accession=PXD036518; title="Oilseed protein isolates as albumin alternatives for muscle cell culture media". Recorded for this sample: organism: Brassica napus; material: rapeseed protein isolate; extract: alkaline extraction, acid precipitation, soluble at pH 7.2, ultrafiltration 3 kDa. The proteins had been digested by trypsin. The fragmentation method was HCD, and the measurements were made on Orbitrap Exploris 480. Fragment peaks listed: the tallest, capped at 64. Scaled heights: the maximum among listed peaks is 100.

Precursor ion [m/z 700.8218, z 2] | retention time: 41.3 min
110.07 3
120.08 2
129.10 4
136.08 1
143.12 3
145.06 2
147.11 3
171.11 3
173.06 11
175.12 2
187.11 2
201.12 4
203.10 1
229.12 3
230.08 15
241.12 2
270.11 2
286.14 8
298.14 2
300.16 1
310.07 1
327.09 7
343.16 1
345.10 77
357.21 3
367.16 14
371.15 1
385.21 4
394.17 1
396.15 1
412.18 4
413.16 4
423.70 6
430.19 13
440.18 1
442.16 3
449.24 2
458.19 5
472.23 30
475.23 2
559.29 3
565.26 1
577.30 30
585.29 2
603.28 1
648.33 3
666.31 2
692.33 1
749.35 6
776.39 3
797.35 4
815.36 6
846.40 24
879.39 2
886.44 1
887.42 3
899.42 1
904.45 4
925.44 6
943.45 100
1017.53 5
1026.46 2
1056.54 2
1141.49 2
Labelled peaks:
* 147.11 = y1 +K
* 577.30 = y5
* 692.33 = y6 +D
* 749.35 = y7 +G
* 846.40 = y8 +P
* 423.70 = y8^2+
* 943.45 = y9 +P
* 472.23 = y9^2+
* 1056.54 = y10 +I
* 173.06 = b2 +DG
* 230.08 = b3 +G
* 345.10 = b4 +D
* 458.19 = b5 +I
* 129.10 = y1-H2O
* 559.29 = y5-H2O
* 925.44 = y9-H2O
* 327.09 = b4-H2O
* 440.18 = b5-H2O
* 145.06 = a2
* 430.19 = a5
* 201.12 = DI-CO internal
* 203.10 = TT internal
* 229.12 = DI internal
* 270.11 = PGD internal
* 286.14 = GDI internal
* 300.16 = PTT internal
* 343.16 = GGDI internal
* 367.16 = PPGD internal
* 371.15 = GDPT internal
* 565.26 = PPGDPT internal
Likeliest peptide: DGGDIPPGDPTTMK (99%)
Modified residues: none
Calculated monoisotopic mass: 1399.6289 Da
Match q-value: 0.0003
Precursor neutral mass: 1399.629 Da
Probable co-eluting peptide: TGTDFEFQGENR (2+), giving y1 175.12, y4 475.23, y5 603.28, y7 879.39, y8 1026.46, y9 1141.49